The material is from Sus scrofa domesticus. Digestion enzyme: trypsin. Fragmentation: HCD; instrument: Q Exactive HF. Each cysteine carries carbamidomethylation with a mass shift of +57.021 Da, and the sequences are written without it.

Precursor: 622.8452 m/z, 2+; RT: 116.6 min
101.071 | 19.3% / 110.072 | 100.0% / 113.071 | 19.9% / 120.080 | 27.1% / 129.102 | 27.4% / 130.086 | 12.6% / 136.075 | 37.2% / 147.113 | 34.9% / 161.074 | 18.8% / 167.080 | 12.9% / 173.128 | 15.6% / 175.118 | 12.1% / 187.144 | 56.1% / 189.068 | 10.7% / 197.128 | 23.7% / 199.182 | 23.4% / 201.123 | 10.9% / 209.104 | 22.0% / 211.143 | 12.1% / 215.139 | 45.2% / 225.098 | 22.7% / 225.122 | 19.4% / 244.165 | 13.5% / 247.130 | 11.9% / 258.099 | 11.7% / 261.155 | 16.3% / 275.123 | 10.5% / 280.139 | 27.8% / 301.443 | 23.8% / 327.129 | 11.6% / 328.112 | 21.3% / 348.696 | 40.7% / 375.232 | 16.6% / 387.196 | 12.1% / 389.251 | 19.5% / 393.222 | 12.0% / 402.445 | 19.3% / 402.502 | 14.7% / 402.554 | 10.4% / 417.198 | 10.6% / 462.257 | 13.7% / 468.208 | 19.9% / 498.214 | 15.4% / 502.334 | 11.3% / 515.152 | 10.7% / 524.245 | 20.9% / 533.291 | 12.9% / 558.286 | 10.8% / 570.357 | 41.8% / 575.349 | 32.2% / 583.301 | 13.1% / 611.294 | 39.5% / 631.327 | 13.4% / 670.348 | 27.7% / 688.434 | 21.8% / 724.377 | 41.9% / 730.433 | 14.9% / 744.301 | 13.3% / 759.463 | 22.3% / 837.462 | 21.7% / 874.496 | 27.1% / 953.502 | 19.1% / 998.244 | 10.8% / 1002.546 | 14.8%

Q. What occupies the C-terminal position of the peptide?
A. Arginine, R.

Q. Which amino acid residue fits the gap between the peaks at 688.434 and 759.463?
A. gap=71.029; residue=alanine (A); residue mass=71.037

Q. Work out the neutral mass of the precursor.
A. Neutral mass = 2 × (m/z − 1.00728) = 1243.676 Da.

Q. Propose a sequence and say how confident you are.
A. ELQDALSLISR 99%

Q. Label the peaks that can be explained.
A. 175.12 y1, 375.23 y3, 575.35 y5, 688.43 y6, 759.46 y7, 874.50 y8, 1002.55 y9, 670.35 b6, 225.12 b2-H2O, 468.21 b4-H2O, 215.14 a2, 101.07 immonium Q
Likely co-fragmented peptide: LLSHCLLVTLAAHHPDDFNPSVHASLDK, charge 5, m/z 622.32; its peaks: 147.11 y1, 462.26 y4, 533.29 y5, 611.29 b5, 724.38 b6, 837.46 b7, 953.50 y9